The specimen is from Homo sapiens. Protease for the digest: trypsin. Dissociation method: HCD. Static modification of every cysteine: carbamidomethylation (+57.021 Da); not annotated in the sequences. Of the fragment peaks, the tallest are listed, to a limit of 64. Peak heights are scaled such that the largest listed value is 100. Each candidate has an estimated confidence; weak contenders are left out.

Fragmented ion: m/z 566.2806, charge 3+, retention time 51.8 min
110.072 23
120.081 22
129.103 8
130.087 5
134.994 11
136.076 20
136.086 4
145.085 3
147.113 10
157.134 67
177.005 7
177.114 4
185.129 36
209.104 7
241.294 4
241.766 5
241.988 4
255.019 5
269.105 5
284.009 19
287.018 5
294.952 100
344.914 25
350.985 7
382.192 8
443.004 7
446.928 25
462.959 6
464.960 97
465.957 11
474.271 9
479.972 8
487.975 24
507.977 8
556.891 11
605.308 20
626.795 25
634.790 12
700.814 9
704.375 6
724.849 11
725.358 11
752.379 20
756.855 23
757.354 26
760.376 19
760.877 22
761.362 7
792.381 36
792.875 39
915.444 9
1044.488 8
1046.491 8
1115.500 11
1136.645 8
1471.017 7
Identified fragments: 147.113 y1, 474.271 y4, 605.308 y5, 752.379 y6, 915.444 y7, 1044.488 y8, 626.795 y10²⁺, 756.855 y12²⁺, 792.381 y13²⁺, 185.129 b2, 129.103 y1-H2O, 130.087 y1-NH3, 760.376 y13-CH4SO²⁺, 157.134 a2, 110.072 imm H, 120.081 imm F, 136.076 imm Y, 757.354 y12²⁺ M+1, 760.877 y13-CH4SO²⁺ M+1
What it could be:
* LALM(+15.99)HAEYFMNNVK	99%
PTMs: oxidation on M4 | Molecular formula: C76H117N19O21S2 | Protein: Kelch-like protein 10 (KLHL10, Q6JEL2) | Position in protein: 231-244 | Observed mass: 1695.820 Da | Order not shown by the fragments: L3-M4, H5-A6, N11-V13